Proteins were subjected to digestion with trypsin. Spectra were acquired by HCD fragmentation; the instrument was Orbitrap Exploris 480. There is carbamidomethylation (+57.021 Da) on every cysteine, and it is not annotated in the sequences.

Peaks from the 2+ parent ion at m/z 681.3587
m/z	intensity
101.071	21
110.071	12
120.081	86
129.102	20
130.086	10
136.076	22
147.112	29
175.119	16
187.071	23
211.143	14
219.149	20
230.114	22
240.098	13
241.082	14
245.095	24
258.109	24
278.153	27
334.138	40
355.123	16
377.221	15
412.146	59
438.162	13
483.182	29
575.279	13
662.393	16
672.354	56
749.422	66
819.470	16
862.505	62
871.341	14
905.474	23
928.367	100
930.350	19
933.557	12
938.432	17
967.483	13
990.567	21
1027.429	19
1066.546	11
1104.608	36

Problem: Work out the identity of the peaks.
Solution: 147.112 = y_1 +K, 278.153 = y_2 +M, 377.221 = y_3 +V, 662.393 = y_6 +TAL, 749.422 = y_7 +S, 862.505 = y_8 +L, 990.567 = y_10 +GA, 1104.608 = y_11 +N, 258.109 = b_2 +QE, 129.102 = y_1-H2O, 130.086 = y_1-NH3, 240.098 = b_2-H2O, 241.082 = b_2-NH3, 355.123 = b_3-NH3, 412.146 = b_4-NH3, 483.182 = b_5-NH3, 967.483 = b_10-H2O, 1066.546 = b_11-H2O, 101.071 = a_1, 230.114 = a_2, 672.354 = precursor-H2O++

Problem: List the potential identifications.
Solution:
1) QENGALSTALVMK (near certain)

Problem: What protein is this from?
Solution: Acetyltransferase (RL0398, Q1MMB3, Rhizobium johnstonii), residues 150 to 162 (other genes whose proteins hold it: 12).

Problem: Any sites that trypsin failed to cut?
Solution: It has none.

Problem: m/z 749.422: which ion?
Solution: At m/z 749.422 the ion is y_7, which denotes the last 7 residues (STALVMK), charge 1+.